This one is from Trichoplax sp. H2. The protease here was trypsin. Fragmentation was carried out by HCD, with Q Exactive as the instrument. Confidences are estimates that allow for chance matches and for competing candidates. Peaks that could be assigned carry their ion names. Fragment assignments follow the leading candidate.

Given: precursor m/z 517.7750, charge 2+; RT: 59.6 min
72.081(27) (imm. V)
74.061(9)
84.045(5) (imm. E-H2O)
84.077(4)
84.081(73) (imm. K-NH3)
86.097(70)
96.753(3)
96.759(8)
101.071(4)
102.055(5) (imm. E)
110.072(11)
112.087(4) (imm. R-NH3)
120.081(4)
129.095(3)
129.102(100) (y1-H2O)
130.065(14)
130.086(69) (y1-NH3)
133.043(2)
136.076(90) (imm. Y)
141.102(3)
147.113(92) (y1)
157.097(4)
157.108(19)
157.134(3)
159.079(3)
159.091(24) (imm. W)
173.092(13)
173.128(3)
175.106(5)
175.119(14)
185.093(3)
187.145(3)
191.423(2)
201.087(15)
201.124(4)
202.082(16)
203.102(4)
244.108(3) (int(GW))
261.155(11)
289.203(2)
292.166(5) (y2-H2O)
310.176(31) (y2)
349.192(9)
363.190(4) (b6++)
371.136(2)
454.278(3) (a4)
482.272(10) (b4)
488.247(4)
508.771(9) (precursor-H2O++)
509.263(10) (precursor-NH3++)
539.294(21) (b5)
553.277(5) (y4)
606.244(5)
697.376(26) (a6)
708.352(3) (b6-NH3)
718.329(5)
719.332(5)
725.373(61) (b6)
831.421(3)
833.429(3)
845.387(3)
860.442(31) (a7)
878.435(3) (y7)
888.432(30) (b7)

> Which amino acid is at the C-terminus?
Lysine, i.e. K.

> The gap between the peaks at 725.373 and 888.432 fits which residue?
Gap: 163.059 | Match: tyrosine (Y) | Residue mass: 163.063

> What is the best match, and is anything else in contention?
#1 RPVEGWYK (firm, 99%)

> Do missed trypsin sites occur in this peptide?
There are none.

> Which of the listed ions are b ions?
b4, b5, b6 and b7.